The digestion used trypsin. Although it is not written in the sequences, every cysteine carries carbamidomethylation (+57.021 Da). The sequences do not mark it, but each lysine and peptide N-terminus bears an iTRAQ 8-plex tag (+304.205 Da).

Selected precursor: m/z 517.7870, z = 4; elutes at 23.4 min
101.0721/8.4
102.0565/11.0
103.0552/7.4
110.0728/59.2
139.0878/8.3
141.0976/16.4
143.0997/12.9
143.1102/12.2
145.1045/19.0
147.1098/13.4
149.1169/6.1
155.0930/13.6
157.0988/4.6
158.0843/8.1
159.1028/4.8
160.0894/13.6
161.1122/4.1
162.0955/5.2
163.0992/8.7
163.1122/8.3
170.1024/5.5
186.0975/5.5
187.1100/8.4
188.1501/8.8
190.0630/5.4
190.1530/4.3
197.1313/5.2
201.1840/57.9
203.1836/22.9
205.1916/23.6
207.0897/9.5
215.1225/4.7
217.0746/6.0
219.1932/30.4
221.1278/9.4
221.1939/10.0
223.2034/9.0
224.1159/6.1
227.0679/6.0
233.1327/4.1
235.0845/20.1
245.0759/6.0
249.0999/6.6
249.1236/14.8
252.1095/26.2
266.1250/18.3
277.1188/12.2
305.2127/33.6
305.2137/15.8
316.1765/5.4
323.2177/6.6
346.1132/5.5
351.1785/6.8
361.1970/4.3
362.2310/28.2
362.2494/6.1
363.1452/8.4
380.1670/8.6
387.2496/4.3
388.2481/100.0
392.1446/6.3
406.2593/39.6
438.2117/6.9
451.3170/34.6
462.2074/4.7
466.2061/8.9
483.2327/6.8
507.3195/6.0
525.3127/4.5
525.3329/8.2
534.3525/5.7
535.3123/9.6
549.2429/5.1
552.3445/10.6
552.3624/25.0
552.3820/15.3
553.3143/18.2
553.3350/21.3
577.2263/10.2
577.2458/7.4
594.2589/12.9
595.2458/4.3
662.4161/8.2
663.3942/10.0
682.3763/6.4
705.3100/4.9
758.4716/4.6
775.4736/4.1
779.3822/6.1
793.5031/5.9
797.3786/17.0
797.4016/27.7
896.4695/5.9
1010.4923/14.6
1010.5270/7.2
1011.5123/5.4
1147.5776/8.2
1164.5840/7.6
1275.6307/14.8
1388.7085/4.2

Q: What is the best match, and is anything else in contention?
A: TFEDVNHQLQTK (prob. 0.99)

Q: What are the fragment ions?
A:
388.2481: y4-H2O^2+
110.0728: H immonium
406.2593: b1
451.3170: y1
305.2127: intact tag
797.4016: b4
552.3624: y2
553.3350: b2
1275.6307: b8
1010.4923: b6
102.0565: E immonium
663.3942: y3-NH3
535.3123: b2-H2O
466.2061: internal DVNH
380.1670: internal NHQ
101.0721: Q immonium
525.3329: a2
1147.5776: b7
662.4161: y3-H2O
351.1785: internal VNH
682.3763: b3
392.1446: internal FED
779.3822: b4-H2O
896.4695: b5
793.5031: y4
534.3525: y2-H2O
1388.7085: b9

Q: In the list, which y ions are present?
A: y1, y2 and y4.

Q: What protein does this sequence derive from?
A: ATP synthase subunit d, mitochondrial (Os08g0478200, Q7XXS0), residues 44 to 55.